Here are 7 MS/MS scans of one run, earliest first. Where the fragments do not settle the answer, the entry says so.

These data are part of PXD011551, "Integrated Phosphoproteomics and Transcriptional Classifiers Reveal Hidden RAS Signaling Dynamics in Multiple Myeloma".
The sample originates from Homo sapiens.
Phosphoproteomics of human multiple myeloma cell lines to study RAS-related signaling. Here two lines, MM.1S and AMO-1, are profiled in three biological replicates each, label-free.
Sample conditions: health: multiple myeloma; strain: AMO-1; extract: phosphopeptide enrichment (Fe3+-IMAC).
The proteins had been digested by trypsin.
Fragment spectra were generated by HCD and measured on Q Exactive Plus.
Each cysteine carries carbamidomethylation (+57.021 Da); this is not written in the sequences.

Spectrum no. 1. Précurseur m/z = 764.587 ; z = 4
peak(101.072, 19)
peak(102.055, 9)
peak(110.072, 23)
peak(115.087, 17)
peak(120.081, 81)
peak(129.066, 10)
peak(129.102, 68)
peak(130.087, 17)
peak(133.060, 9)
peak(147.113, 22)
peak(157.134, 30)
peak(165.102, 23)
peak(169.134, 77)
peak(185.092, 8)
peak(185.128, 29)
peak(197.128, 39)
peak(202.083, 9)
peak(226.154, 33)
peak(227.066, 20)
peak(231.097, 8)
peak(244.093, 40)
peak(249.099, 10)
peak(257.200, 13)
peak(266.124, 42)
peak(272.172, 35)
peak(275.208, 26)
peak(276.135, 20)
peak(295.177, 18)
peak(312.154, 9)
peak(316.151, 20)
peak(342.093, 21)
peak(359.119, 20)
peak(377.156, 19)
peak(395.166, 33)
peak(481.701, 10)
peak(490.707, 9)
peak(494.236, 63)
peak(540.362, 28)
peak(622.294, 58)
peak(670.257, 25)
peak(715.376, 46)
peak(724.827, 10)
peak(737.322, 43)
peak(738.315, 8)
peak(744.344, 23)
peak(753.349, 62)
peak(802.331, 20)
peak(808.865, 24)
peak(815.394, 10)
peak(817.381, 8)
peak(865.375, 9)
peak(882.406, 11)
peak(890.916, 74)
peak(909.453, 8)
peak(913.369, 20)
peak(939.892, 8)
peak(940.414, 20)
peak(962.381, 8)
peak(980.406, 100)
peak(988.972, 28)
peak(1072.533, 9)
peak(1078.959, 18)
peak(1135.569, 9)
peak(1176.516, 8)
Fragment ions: 101.072 immonium Q | 102.055 immonium E | 110.072 immonium H | 120.081 immonium F | 129.102 y1-18 | 130.087 y1-17 | 147.113 y1 | 169.134 PV-28 internal | 197.128 PV internal | 244.093 QD internal | 249.099 b2-17 | 266.124 b2 | 275.208 y2 | 276.135 FQ internal | 312.154 DPV internal | 359.119 DQD internal | 377.156 b3-18 | 395.166 b3 | 481.701 b8-18^2 | 490.707 b8^2 | 494.236 b4 | 540.362 y4 | 622.294 b5 | 737.322 b6 | 753.349 y14-98^2 | 802.331 y14^2 | 817.381 y15-98^2 | 865.375 b7 | 890.916 y16-98^2 | 939.892 y16^2 | 980.406 b8 | 988.972 y18-98^2 | 1176.516 b10
Peptide call: HQEVQDQDPVFQGSDSSGYQS[+79.9663]DHKKK isolated at M+1 [speculative] / HQEVQDQDPVFQGS[+79.9663]DSSGYQSDHKKK isolated at M+1 [speculative] / HQEVQDQDPVFQGSDS[+79.9663]SGYQSDHKKK isolated at M+1 [speculative] / HQEVQDQDPVFQGSDSS[+79.9663]GYQSDHKKK isolated at M+1 [speculative]
Positional isomers that this scan does not fully resolve.
Observed mass: 3054.319 Da (M+1 peak)

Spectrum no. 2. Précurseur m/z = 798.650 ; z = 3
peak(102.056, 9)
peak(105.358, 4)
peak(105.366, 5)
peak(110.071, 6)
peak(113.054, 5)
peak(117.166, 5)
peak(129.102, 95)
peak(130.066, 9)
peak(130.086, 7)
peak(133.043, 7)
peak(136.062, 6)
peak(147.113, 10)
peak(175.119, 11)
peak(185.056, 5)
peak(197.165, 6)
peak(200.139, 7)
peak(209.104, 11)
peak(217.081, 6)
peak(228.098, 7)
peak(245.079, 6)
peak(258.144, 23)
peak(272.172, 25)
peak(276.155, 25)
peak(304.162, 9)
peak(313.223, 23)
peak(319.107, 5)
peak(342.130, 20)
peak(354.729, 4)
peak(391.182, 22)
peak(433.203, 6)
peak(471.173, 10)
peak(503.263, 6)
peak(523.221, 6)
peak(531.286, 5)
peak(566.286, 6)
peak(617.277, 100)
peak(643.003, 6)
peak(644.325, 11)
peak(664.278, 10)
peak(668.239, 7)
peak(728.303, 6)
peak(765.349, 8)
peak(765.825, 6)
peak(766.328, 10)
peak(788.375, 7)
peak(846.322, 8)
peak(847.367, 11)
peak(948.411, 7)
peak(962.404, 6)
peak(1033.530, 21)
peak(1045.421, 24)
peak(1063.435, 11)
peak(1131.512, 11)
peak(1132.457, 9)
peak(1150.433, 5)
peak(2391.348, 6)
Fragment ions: 102.056 immonium E | 129.102 y1-18 | 130.066 y2-17^2 | 130.086 y1-17 | 133.043 immonium C(cam) | 147.113 y1 | 200.139 b2 | 217.081 SE internal | 245.079 ED internal | 258.144 y2-18 | 276.155 y2 | 313.223 b3 | 342.130 PED internal | 391.182 y3 | 471.173 EPED internal | 523.221 b10-18^2 | 617.277 y5 | 644.325 b6 | 728.303 y6-18 | 788.375 b8 | 847.367 y7 | 948.411 b9 | 1045.421 b10-18 | 1063.435 b10 | 1132.457 b11-18
Peptide call: KAISEDSGCDSVT[+79.9663]DTEPEDEK isolated at M+2 [good] / KAISEDSGCDS[+79.9663]VTDTEPEDEK isolated at M+2 [speculative]
Positional isomers that this scan does not fully resolve.
Modifications: phosphorylation on T13
Chemical formula: C91H147N24O47PS
Bonds covered: 11 of 20
Observed mass: 2392.928 Da (M+2 peak)

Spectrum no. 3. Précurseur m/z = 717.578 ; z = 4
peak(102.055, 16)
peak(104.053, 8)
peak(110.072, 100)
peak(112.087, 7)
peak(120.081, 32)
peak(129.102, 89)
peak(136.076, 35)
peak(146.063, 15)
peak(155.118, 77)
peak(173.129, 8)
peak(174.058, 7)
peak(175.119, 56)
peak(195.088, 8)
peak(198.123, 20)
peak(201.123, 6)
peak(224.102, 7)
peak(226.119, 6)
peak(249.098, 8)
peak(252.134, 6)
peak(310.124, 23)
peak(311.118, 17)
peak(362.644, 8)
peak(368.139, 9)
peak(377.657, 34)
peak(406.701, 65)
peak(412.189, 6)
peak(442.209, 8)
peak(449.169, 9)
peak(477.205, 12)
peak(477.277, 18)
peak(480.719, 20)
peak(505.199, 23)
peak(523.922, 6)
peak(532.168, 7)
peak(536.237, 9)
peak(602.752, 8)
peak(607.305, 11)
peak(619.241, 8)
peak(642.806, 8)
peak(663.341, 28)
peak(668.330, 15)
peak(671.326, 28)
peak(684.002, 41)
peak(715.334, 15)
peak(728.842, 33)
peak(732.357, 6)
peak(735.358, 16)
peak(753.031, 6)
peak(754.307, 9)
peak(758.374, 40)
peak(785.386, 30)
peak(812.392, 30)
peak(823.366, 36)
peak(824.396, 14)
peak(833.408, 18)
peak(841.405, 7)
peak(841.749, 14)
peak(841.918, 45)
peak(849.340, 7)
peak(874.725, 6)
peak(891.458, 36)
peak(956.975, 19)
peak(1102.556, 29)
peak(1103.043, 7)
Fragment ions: 104.053 immonium M | 110.072 immonium H | 112.087 immonium R-17 | 173.129 a2 | 175.119 y1 | 195.088 GH internal | 201.123 b2 | 406.701 y6^2 | 523.922 y13^3 | 607.305 y10^2 | 671.326 y11^2 | 684.002 y17^3 | 728.842 y12^2 | 735.358 y19^3 | 785.386 y13^2 | 812.392 y6 | 833.408 y14-17^2 | 841.918 y14^2 | 891.458 y15^2 | 956.975 y16^2 | 1102.556 y19^2
Peptide call: ISS[+79.9663]KS[+79.9663]PGHMVILDQTKGDHCRPSR isolated at M+1 [fair] / IS[+79.9663]SKS[+79.9663]PGHMVILDQTKGDHCRPSR isolated at M+1 [speculative]
Positional isomers that this scan does not fully resolve.
Observed mass: 2866.283 Da (M+1 peak)

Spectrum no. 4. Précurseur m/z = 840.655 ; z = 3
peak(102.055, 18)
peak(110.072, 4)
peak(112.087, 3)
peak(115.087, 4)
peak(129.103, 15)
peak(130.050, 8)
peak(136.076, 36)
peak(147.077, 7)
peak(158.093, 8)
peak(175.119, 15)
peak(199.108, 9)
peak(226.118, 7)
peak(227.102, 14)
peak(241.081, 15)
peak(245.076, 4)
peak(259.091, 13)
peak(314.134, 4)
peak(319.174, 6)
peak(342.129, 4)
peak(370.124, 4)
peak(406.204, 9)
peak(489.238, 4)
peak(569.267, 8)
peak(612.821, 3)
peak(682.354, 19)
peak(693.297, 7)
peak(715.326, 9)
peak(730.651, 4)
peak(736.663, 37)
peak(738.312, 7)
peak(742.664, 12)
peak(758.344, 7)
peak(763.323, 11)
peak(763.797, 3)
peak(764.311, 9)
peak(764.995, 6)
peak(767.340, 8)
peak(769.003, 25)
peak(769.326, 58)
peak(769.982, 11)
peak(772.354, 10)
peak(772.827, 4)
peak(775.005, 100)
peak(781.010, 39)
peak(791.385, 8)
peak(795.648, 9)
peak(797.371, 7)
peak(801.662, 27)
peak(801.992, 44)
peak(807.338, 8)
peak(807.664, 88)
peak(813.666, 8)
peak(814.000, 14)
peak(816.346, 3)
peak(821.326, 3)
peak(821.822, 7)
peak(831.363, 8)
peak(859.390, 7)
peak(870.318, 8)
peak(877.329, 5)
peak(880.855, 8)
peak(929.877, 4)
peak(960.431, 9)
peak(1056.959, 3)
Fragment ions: 112.087 immonium R-17 | 136.076 immonium Y | 158.093 y1-17 | 175.119 y1 | 319.174 y3 | 406.204 y4 | 569.267 y5 | 682.354 y6 | 693.297 b7 | 764.311 y13-17^2 | 772.827 y13^2 | 797.371 y7 | 807.338 y14-98^2 | 807.664 p-98^3 | 870.318 b16-98^2 | 877.329 b9-98
Peptide call: DGYGGSRDS[+79.9663]YSSSRS[+79.9663]DLYSSGR isolated at M+1 [speculative] / DGYGGSRDS[+79.9663]YSS[+79.9663]SRSDLYSSGR isolated at M+1 [speculative] / DGYGGSRDS[+79.9663]YSSS[+79.9663]RSDLYSSGR isolated at M+1 [speculative] / DGYGGSRDS[+79.9663]YS[+79.9663]SSRSDLYSSGR isolated at M+1 [speculative]
Positional isomers that this scan does not fully resolve.
Observed mass: 2518.943 Da (M+1 peak)

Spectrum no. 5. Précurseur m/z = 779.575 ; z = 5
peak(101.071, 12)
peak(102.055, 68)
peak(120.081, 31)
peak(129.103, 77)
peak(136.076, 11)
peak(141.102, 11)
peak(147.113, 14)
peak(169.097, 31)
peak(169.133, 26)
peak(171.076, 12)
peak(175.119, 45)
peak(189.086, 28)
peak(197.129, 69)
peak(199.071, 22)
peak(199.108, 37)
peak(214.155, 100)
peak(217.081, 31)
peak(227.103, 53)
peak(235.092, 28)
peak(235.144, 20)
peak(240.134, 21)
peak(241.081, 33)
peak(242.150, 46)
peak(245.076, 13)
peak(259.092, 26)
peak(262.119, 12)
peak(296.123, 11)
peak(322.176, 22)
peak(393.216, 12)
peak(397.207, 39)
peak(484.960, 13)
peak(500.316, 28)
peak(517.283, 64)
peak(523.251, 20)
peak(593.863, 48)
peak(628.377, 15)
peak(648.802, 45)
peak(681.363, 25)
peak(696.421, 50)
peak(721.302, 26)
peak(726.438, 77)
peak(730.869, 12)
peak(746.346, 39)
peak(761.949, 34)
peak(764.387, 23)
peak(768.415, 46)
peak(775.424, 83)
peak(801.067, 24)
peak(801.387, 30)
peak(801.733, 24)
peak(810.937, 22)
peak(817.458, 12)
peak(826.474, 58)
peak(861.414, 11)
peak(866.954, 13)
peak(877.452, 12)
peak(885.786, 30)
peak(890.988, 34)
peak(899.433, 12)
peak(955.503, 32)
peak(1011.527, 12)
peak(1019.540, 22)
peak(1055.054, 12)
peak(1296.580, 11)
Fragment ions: 101.071 a1 | 102.055 immonium E | 141.102 PA-28 internal | 169.097 PA internal | 169.133 PV-28 internal | 175.119 y1 | 197.129 PV internal | 199.108 PE-28 internal | 214.155 a2 | 227.103 PE internal | 241.081 EE-18 internal | 242.150 b2 | 259.092 EE internal | 322.176 b3-17 | 393.216 b4-17 | 397.207 PALD internal | 517.283 y13^3 | 523.251 PPAQE internal | 593.863 y10^2 | 628.377 y11-98^2 | 696.421 y6 | 726.438 y13-98^2 | 761.949 y14-98^2 | 764.387 b8-18 | 775.424 y13^2 | 801.067 y21^3 | 810.937 y14^2 | 826.474 y15-98^2 | 866.954 y15-17^2 | 890.988 y16-98^2 | 955.503 y17-98^2 | 1019.540 y18-98^2 | 1055.054 y19-98^2
Peptide call: QLPALDGSLM[+15.9949]GPES[+79.9663]PPAQEEEAPVS[+79.9663]PHKKPAPQKR isolated at M+1 [fair] / QLPALDGS[+79.9663]LM[+15.9949]GPESPPAQEEEAPVS[+79.9663]PHKKPAPQKR isolated at M+1 [speculative]
Positional isomers that this scan does not fully resolve.
Observed mass: 3892.839 Da (M+1 peak)

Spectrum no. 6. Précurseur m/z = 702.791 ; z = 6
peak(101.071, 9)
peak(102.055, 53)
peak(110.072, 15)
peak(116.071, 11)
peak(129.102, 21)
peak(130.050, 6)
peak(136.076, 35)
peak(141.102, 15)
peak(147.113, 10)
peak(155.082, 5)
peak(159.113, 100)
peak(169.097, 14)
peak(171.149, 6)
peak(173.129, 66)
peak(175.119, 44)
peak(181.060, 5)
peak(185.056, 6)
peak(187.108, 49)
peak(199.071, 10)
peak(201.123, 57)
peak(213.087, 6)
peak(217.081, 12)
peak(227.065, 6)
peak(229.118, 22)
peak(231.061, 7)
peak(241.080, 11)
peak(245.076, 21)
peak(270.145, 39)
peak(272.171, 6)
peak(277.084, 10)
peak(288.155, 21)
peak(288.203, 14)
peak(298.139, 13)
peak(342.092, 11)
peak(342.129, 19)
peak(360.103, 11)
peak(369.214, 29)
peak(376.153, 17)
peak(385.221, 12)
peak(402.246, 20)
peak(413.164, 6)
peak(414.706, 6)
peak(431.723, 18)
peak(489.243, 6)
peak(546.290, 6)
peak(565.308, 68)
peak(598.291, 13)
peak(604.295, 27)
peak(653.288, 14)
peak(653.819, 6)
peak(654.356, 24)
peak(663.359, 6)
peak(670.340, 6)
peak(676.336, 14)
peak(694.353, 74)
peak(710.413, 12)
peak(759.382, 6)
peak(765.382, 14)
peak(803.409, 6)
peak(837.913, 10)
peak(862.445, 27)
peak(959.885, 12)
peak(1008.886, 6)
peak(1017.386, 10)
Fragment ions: 102.055 immonium E | 110.072 immonium H | 136.076 immonium Y | 159.113 a2 | 169.097 b2-18 | 173.129 VT-28 internal | 175.119 y1 | 187.108 b2 | 201.123 VT internal | 213.087 DP internal | 217.081 ED-28 internal | 227.065 ED-18 internal | 229.118 VE internal | 231.061 DD internal | 245.076 ED internal | 270.145 b3-18 | 288.155 b3 | 288.203 y2 | 298.139 PAE internal | 342.092 EDD-18 internal | 360.103 EDD internal | 369.214 b4-18 | 385.221 y3-17 | 402.246 y3 | 413.164 DPAE internal | 431.723 y7^2 | 489.243 y8^2 | 565.308 y4 | 676.336 y5-18 | 694.353 y5 | 765.382 y6 | 862.445 y7
Peptide call: SVTVVEDDEDEDGDDLLHHHHGSHCSSS[+79.9663]GDPAEYNLR isolated at M+1 [speculative] / SVTVVEDDEDEDGDDLLHHHHGSHCSS[+79.9663]SGDPAEYNLR isolated at M+1 [speculative] / SVTVVEDDEDEDGDDLLHHHHGSHCS[+79.9663]SSGDPAEYNLR isolated at M+1 [speculative] / SVTVVEDDEDEDGDDLLHHHHGS[+79.9663]HCSSSGDPAEYNLR isolated at M+1 [speculative]
Positional isomers that this scan does not fully resolve.
Observed mass: 4210.702 Da (M+1 peak)

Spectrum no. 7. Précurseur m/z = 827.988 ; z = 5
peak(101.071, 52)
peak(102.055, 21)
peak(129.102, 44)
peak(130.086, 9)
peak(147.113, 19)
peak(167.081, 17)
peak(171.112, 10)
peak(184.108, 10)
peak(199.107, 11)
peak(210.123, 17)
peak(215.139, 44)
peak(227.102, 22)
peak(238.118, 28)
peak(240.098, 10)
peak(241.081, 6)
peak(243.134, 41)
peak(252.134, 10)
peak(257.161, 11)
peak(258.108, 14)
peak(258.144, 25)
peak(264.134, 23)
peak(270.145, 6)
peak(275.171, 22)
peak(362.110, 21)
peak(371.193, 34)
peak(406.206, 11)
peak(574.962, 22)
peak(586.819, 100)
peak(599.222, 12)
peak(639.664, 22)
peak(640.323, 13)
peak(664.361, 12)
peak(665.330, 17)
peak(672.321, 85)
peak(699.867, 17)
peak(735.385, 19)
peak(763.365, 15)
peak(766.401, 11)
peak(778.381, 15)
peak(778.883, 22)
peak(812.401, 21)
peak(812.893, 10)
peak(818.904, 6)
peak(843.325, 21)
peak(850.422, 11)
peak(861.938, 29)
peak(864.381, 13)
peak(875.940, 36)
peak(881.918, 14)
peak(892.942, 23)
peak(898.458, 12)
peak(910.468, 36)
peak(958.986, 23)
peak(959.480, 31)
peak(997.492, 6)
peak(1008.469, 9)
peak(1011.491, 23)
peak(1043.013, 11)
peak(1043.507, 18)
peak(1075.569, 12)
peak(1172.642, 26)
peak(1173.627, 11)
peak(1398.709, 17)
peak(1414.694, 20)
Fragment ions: 101.071 immonium Q | 102.055 immonium E | 129.102 y1-18 | 130.086 y1-17 | 147.113 y1 | 171.112 PT-28 internal | 199.107 PT internal | 215.139 a2 | 227.102 PE internal | 240.098 EQ-18 internal | 243.134 b2 | 252.134 PTA-18 internal | 257.161 y2-18 | 258.108 EQ internal | 258.144 y2-17 | 270.145 PTA internal | 275.171 y2 | 362.110 PPS[+79.9663] internal | 371.193 b3 | 586.819 y10^2 | 664.361 y5 | 665.330 b11-18^2 | 672.321 y18^3 | 699.867 y12^2 | 735.385 y13^2 | 818.904 y15-17^2 | 850.422 y7 | 861.938 y16-98^2 | 892.942 b16^2 | 910.468 y17-98^2 | 958.986 y18-98^2 | 959.480 y18-98^2+i | 1011.491 b19-98^2 | 1043.507 y19^2 | 1075.569 y9 | 1172.642 y10 | 1398.709 y12
Peptide call: LEQPEEDKYSKPTAPAPS[+79.9663]APPS[+79.9663]PSAPEPPKADLFEQK isolated at M+2 [speculative] / LEQPEEDKYS[+79.9663]KPTAPAPSAPPS[+79.9663]PSAPEPPKADLFEQK isolated at M+2 [speculative] / LEQPEEDKYSKPT[+79.9663]APAPSAPPS[+79.9663]PSAPEPPKADLFEQK isolated at M+2 [speculative] / LEQPEEDKYSKPTAPAPS[+79.9663]APPSPS[+79.9663]APEPPKADLFEQK isolated at M+2 [speculative]
Positional isomers that this scan does not fully resolve.
Observed mass: 4134.904 Da (M+2 peak)